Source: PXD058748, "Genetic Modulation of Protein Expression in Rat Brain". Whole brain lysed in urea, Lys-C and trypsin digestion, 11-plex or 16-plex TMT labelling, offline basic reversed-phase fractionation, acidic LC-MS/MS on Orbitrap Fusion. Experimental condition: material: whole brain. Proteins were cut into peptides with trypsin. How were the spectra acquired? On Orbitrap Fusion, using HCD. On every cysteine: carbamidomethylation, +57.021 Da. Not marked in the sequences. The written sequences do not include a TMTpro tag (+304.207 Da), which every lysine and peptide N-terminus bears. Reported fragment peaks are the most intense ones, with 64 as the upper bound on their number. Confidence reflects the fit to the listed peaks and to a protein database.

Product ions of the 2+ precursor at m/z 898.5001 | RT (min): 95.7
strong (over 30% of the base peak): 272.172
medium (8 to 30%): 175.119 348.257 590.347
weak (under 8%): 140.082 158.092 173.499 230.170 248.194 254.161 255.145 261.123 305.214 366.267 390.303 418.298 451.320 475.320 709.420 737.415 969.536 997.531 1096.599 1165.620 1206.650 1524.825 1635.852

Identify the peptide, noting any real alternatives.
- LGDFPYVSILDPR: confident

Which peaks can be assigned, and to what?
175.119 → y1+
272.172 → y2+
1206.650 → y10+
418.298 → b1+
475.320 → b2+
590.347 → b3+
737.415 → b4+
997.531 → b6+
1096.599 → b7+
1524.825 → b11+
158.092 → y1-NH3+
254.161 → y2-H2O+
255.145 → y2-NH3+
1165.620 → b8-H2O+
390.303 → a1+
709.420 → a4+
969.536 → a6+
261.123 → int(PY)
305.214 → cleaved tag

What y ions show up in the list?
y1, y2 and y10.